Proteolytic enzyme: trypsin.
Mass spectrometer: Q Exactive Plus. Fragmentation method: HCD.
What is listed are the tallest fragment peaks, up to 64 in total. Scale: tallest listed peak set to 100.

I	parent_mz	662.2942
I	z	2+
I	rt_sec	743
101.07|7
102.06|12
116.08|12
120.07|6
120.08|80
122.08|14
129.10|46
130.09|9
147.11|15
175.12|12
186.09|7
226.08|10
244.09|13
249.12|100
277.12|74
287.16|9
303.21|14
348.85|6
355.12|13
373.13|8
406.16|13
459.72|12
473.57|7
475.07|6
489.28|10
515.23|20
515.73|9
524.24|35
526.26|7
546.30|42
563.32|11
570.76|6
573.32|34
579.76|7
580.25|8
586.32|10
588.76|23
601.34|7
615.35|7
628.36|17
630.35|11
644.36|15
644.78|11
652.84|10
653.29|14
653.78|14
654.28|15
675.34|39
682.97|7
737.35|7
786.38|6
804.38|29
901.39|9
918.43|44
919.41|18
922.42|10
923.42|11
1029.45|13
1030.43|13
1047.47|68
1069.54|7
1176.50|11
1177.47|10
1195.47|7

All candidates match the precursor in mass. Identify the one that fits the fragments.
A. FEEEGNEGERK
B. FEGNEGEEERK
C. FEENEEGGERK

C. Ion types: b and y; matched: 12 for A, 8 for B and 14 for C.

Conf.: 99%
Ion assignments:
102.06: imm E
120.08: imm F
129.10: y1-H2O
130.09: y1-NH3
147.11: y1
226.08: EN-H2O internal
244.09: EN internal
249.12: a2
277.12: b2
303.21: y2
406.16: b3
459.72: y8^2
489.28: y4
515.23: y9-H2O^2
515.73: y9-NH3^2
524.24: y9^2
546.30: y5
579.76: y10-H2O^2
580.25: y10-NH3^2
588.76: y10^2
653.29: prec-H2O^2
653.78: prec-NH3^2
654.28: prec-NH3^2 M+1
675.34: y6
786.38: y7-H2O
804.38: y7
918.43: y8
1029.45: y9-H2O
1047.47: y9
1177.47: b10